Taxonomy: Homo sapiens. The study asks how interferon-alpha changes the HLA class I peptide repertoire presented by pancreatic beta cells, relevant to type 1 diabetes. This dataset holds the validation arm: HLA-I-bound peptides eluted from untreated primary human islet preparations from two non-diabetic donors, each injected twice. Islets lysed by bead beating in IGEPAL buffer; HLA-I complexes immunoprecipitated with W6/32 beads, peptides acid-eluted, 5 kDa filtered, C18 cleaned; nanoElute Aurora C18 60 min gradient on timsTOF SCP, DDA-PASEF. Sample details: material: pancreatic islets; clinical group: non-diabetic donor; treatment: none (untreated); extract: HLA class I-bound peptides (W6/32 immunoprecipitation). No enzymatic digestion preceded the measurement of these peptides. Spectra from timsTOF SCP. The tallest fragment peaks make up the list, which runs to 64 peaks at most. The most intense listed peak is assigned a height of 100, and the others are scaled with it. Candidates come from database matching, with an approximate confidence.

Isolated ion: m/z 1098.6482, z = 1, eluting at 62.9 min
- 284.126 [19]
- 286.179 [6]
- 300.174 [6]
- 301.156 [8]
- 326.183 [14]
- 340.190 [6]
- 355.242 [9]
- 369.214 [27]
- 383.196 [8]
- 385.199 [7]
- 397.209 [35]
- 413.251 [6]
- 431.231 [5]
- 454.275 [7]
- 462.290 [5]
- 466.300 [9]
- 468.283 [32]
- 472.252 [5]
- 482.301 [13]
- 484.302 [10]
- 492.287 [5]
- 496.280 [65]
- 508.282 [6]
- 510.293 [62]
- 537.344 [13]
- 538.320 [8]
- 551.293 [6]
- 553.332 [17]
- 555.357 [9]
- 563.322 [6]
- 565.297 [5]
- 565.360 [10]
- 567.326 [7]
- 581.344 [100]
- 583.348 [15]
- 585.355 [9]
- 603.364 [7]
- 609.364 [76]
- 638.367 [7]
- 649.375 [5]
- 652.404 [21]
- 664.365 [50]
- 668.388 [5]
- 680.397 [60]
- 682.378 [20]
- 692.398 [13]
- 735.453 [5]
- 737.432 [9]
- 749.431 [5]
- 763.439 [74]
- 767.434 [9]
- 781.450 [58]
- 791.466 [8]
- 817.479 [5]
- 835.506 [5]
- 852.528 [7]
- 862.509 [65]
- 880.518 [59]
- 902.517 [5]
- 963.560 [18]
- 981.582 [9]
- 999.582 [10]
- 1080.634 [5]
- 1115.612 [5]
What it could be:
- VPEGLLATVTV (0.99)
Elemental formula: C50H87N11O16 | Theoretical neutral mass: 1097.6332 Da | Precursor error: +7.0 ppm | Intensity explained: 60% | Bonds covered: 9 of 10 | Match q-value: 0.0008 | Neutral mass: 1097.641 Da | Order taken from the database: E3-G4
Explained peaks: internal PEG at 284.126; internal LAT at 286.179; internal GLLA at 355.242; b4 at 383.196; internal PEGL at 397.209; a5 at 468.283; b5 at 496.280; internal PEGLL at 510.293; y6-H2O at 585.355; y6 at 603.364; b6 at 609.364; a7 at 652.404; b7 at 680.397; b8-H2O at 763.439; b8 at 781.450; a9 at 852.528; b9-H2O at 862.509; b9 at 880.518; y9 at 902.517; b10-H2O at 963.560; b10 at 981.582; y10 at 999.582; precursor-H2O at 1080.634